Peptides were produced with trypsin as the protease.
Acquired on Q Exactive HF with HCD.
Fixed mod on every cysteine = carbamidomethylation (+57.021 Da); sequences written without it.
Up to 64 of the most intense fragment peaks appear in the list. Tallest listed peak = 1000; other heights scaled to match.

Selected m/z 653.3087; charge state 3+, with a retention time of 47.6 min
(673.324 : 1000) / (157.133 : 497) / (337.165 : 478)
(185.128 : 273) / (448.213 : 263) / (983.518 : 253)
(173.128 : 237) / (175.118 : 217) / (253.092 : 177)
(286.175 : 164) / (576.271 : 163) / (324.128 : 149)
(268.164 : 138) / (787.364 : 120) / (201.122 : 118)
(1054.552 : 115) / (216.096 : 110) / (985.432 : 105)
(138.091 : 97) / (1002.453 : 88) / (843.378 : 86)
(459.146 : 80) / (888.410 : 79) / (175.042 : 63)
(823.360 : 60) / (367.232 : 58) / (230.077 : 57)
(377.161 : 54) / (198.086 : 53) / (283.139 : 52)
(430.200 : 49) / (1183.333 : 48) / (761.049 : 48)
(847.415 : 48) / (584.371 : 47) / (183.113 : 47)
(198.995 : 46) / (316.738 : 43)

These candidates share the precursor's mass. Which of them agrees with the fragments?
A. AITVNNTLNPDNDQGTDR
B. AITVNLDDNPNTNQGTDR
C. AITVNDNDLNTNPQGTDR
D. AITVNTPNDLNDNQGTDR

Answer: C
Totals of matched b and y ions: 5 for A, 6 for B, 11 for C and 5 for D.

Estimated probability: 99%
Fragment ions: y1 at 175.12 | y4 at 448.21 | y5 at 576.27 | y6 at 673.32 | y6²⁺ at 337.17 | y7 at 787.36 | y8 at 888.41 | y9 at 1002.45 | b2 at 185.13 | b3 at 286.18 | b8 at 843.38 | y4-H2O at 430.20 | y4-NH3²⁺ at 216.10 | y9-NH3 at 985.43 | b3-H2O at 268.16 | b4-H2O at 367.23 | a2 at 157.13 | int(TV-CO) at 173.13 | int(TV-H2O) at 183.11 | int(TV) at 201.12 | int(ND) at 230.08 | int(PQG) at 283.14 | int(NDND) at 459.15